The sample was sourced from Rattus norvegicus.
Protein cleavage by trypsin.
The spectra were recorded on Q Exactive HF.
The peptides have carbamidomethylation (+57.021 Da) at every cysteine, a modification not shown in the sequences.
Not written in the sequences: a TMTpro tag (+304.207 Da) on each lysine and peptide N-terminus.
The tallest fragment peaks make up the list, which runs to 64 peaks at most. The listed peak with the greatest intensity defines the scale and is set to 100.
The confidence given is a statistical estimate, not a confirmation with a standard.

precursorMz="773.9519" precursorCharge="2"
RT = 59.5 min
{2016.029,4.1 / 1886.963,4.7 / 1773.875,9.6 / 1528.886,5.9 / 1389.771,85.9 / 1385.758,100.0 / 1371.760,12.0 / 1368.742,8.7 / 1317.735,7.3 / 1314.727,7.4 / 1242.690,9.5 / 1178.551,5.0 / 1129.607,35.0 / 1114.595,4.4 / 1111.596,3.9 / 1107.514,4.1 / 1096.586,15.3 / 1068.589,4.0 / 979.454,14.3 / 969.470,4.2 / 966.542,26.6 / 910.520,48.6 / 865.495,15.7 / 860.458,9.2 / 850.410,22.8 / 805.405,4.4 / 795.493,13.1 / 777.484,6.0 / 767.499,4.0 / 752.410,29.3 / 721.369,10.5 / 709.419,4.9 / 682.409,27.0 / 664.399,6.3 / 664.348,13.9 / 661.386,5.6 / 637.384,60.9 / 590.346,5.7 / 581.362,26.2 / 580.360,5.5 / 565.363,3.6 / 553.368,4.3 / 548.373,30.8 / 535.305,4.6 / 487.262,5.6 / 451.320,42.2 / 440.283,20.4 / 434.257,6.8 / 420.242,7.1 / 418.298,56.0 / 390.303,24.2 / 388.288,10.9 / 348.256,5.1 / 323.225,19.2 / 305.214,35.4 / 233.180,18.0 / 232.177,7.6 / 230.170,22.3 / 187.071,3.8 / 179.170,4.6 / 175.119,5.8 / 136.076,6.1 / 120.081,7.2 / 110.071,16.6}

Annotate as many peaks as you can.
136.076 is imm Y; 187.071 is int. GE; 305.214 is intact tag; 390.303 is a(1); 418.298 is b(1); 451.320 is y(1); 553.368 is a(2); 580.360 is y(2); 581.362 is b(2); 637.384 is y(3); 664.399 is b(3)-H2O; 682.409 is b(3); 752.410 is y(4); 767.499 is a(4); 777.484 is b(4)-H2O; 795.493 is b(4); 865.495 is y(5); 910.520 is b(5); 966.542 is y(6); 1068.589 is a(7); 1096.586 is b(7); 1111.596 is y(7)-H2O; 1129.607 is y(7)

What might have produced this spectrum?
* IYTIDGEK - almost certain

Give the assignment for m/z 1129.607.
m/z 1129.607: y(7), the last 7 residues (YTIDGEK), charge 1+.

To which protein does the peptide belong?
Glutamate receptor ionotropic, NMDA 2A (Grin2a, Q00959), residues 1117 to 1124.

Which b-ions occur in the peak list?
b1, b2, b3, b4, b5 and b7.

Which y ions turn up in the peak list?
y1, y2, y3, y4, y5, y6 and y7.